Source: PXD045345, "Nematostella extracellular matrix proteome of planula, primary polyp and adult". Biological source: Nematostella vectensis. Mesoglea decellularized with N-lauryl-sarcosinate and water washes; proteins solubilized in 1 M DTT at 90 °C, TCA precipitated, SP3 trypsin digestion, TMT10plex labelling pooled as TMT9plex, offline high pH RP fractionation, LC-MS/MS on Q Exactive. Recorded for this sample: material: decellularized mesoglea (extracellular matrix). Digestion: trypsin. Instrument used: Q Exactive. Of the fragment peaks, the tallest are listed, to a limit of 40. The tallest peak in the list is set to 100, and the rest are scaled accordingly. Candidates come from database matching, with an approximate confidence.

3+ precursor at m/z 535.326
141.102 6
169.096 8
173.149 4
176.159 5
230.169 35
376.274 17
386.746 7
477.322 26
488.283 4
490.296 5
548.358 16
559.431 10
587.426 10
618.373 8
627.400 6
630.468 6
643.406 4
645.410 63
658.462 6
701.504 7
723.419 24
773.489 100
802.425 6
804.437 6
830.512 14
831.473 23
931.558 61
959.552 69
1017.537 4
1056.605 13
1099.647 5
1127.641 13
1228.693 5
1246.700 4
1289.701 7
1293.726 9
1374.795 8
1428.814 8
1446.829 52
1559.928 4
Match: (+229.16)-K(+229.16)ADGEPATK(+229.16) - 0.99
Modified residues: a TMT 6/10/11-plex tag on the N-terminus, a TMT 6/10/11-plex tag on K1 and a TMT 6/10/11-plex tag on K9
Monoisotopic mass: 1602.9550 Da
Assignments:
773.489	b_3+
959.552	b_5+
645.410	y_4+
931.558	a_5+
230.169	tag ion
477.322	y_2+
831.473	y_6+
376.274	y_1+
548.358	y_3+
830.512	b_4+
1127.641	b_7+
1056.605	b_6+
587.426	b_1+
559.431	a_1+
169.096	int(PA)
141.102	int(PA-CO)
627.400	y_4-H2O+
658.462	b_2+
630.468	a_2+
1228.693	b_8+
1099.647	a_7+
1017.537	y_8+